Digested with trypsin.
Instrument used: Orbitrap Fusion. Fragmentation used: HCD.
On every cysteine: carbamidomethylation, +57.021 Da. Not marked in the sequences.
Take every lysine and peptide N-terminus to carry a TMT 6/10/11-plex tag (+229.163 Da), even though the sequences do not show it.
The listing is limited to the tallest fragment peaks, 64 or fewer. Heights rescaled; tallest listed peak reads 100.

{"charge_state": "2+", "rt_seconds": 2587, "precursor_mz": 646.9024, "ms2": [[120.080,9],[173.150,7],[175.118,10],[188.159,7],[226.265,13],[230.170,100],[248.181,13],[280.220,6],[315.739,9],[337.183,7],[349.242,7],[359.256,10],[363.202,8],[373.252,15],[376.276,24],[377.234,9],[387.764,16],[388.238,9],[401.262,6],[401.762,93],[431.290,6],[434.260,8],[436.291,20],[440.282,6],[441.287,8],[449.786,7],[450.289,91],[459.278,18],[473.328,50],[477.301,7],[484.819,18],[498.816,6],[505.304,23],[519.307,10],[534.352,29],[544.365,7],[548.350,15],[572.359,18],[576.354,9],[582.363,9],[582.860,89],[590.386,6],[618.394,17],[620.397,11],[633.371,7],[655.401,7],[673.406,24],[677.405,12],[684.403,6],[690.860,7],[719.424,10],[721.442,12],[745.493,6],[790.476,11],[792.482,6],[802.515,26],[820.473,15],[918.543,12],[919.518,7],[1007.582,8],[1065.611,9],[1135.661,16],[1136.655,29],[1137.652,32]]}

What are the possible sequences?
GTAITFPK (0.99)

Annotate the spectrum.
immonium F: 120.080
tag ion: 230.170
y1: 376.276
b2: 388.238
b3: 459.278
y2: 473.328
a4: 544.365
b4: 572.359
y3: 620.397
b5-H2O: 655.401
b5: 673.406
y4: 721.442
a6: 792.482
b6: 820.473

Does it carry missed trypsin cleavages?
No missed sites.